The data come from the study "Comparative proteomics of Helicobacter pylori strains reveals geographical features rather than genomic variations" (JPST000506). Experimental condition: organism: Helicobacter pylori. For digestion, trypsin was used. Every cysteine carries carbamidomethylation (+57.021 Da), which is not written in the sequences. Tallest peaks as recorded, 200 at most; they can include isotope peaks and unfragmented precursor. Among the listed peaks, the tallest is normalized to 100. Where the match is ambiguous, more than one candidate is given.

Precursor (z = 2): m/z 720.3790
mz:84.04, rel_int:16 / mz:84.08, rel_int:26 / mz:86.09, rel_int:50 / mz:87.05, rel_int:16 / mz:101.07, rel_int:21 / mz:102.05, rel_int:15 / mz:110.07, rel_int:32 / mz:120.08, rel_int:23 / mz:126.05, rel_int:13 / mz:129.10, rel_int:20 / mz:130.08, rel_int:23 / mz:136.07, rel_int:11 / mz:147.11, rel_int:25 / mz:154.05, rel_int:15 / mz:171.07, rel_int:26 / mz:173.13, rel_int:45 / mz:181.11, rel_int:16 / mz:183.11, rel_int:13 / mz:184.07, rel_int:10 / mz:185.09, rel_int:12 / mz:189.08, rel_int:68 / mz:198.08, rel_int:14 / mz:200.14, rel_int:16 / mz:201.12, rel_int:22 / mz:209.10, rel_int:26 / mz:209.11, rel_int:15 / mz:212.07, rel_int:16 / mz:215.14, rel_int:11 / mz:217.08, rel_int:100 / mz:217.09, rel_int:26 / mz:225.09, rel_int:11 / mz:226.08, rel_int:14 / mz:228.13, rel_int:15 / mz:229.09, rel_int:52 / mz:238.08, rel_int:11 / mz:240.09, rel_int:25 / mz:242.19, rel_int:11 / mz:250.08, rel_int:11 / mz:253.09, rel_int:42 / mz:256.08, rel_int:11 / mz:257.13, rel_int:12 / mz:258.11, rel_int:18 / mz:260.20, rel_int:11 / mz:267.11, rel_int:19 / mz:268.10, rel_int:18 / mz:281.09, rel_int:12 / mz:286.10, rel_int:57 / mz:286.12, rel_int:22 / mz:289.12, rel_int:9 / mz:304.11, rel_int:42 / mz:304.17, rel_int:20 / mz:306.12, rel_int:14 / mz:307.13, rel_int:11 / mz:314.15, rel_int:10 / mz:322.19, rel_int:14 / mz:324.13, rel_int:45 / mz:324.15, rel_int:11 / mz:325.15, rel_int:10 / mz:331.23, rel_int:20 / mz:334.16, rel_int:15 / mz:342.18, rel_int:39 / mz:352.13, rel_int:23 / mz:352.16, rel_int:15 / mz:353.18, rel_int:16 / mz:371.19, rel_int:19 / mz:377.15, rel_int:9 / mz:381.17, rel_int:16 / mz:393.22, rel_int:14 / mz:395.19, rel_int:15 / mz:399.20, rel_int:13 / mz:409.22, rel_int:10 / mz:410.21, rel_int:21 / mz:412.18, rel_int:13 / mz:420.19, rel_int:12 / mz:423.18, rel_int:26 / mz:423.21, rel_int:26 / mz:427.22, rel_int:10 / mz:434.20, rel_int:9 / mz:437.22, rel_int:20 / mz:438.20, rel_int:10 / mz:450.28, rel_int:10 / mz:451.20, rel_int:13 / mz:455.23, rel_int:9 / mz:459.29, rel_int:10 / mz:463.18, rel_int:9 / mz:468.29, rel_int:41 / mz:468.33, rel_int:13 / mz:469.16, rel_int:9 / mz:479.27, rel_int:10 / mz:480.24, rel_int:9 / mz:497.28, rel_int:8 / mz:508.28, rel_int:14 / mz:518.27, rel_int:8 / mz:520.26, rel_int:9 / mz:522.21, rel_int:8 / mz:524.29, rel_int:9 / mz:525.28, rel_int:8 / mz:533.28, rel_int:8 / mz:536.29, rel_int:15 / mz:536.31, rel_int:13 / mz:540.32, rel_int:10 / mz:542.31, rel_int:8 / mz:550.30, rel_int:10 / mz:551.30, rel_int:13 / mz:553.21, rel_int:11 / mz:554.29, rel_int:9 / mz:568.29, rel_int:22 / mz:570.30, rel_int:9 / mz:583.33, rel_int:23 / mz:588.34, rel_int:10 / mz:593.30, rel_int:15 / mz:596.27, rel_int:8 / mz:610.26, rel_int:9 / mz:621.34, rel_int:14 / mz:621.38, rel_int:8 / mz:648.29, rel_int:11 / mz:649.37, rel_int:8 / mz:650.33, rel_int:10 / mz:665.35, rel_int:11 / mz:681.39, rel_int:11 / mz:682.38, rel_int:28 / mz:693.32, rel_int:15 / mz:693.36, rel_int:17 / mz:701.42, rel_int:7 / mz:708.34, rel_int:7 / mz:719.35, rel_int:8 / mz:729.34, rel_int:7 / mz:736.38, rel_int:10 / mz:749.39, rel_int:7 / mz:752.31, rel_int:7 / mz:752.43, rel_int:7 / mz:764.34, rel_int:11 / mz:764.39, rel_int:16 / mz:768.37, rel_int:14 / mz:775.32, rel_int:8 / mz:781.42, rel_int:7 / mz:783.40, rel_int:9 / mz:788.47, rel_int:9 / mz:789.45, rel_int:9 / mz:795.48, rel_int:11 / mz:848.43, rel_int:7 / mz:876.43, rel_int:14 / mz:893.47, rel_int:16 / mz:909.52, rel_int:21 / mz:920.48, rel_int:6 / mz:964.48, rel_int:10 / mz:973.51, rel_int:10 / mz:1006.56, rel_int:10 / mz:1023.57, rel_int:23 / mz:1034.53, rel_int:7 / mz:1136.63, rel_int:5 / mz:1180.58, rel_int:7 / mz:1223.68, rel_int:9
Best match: SESINNIVDHAIK (0.99)
Formula: C61H102N18O22; Bond coverage: 10 of 12; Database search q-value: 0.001; From protein: Bacterial non-heme ferritin (ftnA, P52093); Position in protein: 98-110; Precursor neutral mass: 1438.743 Da; Order not shown by the fragments: S1-E2, V8-D9
Identified fragments:
Imm-K-NH3 84.08
Imm-L/I 86.09
Imm-N 87.05
Imm-H 110.07
y1-H2O 129.10
y1-NH3 130.08
y1 147.11
a2 189.08
b2 217.08
y2-H2O 242.19
y2 260.20
b3 304.11
internal HAI 322.19
y3 331.23
internal INN 342.18
internal VDH 352.16
y4-H2O 450.28
y4 468.29
y6 682.38
y7 795.48
y8 909.52
y9 1023.57
y10 1136.63
b11 1180.58
y11 1223.68